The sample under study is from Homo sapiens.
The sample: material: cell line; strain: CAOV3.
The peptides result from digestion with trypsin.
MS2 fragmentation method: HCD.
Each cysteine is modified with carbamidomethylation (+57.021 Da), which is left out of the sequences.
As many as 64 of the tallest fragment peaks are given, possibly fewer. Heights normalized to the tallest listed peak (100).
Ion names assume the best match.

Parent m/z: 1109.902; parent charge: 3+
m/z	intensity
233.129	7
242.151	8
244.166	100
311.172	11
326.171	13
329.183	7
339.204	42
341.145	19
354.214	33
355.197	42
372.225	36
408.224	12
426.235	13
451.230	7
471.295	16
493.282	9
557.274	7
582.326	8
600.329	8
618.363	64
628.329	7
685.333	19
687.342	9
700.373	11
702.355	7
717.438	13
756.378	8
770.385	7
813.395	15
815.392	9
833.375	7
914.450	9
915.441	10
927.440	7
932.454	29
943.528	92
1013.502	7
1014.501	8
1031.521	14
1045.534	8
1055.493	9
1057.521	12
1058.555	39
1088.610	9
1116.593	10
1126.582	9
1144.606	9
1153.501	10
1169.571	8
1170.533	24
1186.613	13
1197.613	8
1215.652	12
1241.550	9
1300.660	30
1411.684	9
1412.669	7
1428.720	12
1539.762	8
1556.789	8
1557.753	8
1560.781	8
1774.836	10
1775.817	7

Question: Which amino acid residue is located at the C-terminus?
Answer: That is lysine (K).

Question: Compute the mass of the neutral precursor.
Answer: The value is 3326.684 Da, the product of (m/z − 1.00728) and 3.

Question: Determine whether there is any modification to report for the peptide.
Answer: No modifications to list.

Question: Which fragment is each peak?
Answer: 244.166 = y2 +PK, 372.225 = y3 +Q, 471.295 = y4 +V, 618.363 = y5 +F, 717.438 = y6 +V, 943.528 = y8 +PE, 1058.555 = y9 +D, 1186.613 = y10 +Q, 1300.660 = y11 +N, 1428.720 = y12 +Q, 1556.789 = y13 +Q, 1774.836 = y15 +SM, 242.151 = b3 +VAA, 329.183 = b4 +S, 932.454 = b10, 1031.521 = b11 +V, 1144.606 = b12 +L, 1215.652 = b13 +A, 354.214 = y3-H2O, 355.197 = y3-NH3, 1411.684 = y12-NH3, 1539.762 = y13-NH3, 770.385 = y13-NH3(2+), 311.172 = b4-H2O, 582.326 = b7-H2O, 914.450 = b10-H2O, 1013.502 = b11-H2O, 1014.501 = b11-NH3, 326.171 = int PEV, 339.204 = int PLQ, 341.145 = int QDP, 426.235 = int PLQS, 557.274 = int PLQSM, 685.333 = int PLQSMQ, 700.373 = int PEVFVQ

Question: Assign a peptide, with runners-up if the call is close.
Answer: VAASASLSNMVLAPLQSMQQNQDPEVFVQPK, high

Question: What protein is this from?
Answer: mRNA-decapping enzyme 1A (DCP1A, Q9NPI6), residues 446 to 476.

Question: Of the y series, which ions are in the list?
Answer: y2, y3, y4, y5, y6, y8, y9, y10, y11, y12, y13 and y15.

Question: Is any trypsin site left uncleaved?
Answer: No site was missed.

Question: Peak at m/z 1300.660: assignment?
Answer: m/z 1300.660 represents y11, namely the last 11 residues (NQDPEVFVQPK), charge 1+.